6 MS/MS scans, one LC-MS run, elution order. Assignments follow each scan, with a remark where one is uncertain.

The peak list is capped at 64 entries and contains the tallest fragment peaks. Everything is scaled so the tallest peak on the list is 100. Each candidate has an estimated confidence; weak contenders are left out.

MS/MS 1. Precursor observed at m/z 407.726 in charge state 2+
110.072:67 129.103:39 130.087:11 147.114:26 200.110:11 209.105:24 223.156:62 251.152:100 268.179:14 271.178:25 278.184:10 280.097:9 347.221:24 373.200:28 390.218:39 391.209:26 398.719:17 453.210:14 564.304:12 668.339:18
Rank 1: HLSDSKK - uncertain
Annotated peaks: 251.15 b2 | 110.07 imm H | 223.16 a2 | 129.10 y1-H2O | 147.11 y1 | 668.34 b6 | 398.72 p-H2O²⁺ | 453.21 b4 | 564.30 y5 | 130.09 y1-NH3

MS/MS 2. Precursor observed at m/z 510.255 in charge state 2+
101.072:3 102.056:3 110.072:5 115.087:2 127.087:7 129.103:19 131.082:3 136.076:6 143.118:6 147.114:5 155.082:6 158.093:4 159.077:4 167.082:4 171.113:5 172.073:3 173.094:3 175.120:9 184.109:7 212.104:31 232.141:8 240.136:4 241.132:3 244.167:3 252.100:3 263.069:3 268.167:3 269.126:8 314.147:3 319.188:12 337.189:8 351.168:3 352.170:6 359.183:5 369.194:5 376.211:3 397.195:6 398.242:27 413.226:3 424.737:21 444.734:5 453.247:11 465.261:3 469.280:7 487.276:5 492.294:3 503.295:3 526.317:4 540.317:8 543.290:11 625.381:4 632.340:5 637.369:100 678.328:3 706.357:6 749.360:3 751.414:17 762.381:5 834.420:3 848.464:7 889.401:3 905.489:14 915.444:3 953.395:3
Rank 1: NAQYPGVDR - uncertain
Annotated peaks: 543.29 y5 | 175.12 y1 | 706.36 y6 | 136.08 imm Y | 158.09 a2 | 834.42 y7 | 314.15 b3 | 101.07 imm Q

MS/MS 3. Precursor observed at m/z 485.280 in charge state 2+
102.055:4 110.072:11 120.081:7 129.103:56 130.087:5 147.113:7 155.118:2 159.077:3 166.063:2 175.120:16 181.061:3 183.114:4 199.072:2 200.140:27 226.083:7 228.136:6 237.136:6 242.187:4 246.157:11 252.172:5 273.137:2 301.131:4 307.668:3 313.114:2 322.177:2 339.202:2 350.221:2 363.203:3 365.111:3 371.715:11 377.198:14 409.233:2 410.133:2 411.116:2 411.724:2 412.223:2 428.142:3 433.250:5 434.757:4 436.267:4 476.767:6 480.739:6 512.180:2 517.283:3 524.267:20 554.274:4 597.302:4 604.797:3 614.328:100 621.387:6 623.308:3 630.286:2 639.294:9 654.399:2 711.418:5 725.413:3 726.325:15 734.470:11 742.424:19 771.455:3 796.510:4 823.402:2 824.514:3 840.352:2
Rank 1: not identified

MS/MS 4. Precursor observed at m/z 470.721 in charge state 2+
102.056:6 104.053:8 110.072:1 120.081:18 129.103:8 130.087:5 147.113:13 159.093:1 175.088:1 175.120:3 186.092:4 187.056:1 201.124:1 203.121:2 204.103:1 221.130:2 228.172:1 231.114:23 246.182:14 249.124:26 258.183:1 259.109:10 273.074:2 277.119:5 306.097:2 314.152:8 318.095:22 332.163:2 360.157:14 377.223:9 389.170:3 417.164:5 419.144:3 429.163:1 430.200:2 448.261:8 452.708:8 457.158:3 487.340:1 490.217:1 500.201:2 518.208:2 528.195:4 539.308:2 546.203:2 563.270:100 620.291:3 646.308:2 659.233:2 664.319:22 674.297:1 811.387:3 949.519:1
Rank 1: no confident match

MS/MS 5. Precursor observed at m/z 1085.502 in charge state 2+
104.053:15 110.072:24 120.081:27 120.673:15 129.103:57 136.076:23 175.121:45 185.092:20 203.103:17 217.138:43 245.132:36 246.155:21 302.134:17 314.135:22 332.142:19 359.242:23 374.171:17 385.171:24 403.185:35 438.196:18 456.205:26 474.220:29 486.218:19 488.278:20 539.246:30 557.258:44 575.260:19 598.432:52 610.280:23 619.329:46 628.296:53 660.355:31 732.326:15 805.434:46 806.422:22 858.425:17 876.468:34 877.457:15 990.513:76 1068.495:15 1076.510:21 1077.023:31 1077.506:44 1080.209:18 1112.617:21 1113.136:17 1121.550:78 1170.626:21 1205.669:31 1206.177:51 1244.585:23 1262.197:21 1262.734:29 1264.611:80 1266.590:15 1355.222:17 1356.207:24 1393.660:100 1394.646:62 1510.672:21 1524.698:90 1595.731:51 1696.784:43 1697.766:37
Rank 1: TAETATAM[+15.9949]EEM[+15.9949]NATVLEVAR - probable
Modified residues: oxidation on M8 and oxidation on M11 | Bond coverage: 7 of 19 | Order not fixed by the main ion series: T1-E3, M8-V18
Annotated peaks: 1524.70 y13 | 628.30 b7-H2O | 1595.73 y14 | 175.12 y1 | 557.26 b6-H2O | 1696.78 y15 | 403.19 b4 | 474.22 b5 | 456.21 b5-H2O | 385.17 b4-H2O | 1076.51 p-H2O²⁺ | 246.16 y2 | 575.26 b6 | 302.13 b3 | 104.05 imm M

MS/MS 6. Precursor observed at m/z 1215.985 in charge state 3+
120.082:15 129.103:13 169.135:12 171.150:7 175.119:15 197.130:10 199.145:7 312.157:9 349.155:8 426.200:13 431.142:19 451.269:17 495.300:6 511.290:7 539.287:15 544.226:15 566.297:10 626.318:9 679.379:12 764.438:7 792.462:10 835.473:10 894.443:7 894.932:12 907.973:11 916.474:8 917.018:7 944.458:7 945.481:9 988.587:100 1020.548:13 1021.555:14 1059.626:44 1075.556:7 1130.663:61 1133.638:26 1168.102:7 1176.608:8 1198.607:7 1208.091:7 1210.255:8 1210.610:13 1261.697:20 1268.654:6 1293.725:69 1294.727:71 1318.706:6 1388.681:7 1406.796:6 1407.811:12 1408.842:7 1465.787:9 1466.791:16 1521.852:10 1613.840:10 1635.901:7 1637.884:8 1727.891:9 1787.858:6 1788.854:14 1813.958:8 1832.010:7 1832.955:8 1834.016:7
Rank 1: none found

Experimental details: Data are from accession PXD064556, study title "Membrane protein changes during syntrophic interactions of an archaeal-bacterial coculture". The study covers Nitratidesulfovibrio vulgaris str. Hildenborough and Methanococcus maripaludis S2. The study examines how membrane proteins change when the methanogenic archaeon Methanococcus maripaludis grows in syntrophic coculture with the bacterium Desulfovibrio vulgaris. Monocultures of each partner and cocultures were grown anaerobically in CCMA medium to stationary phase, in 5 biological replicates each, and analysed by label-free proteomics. Sample conditions: material: whole cells; medium: CCMA medium, anaerobic, 37 °C; time: stationary phase. Enzyme used for proteolysis: trypsin. Precursors were fragmented using HCD; instrument: Orbitrap Exploris 480.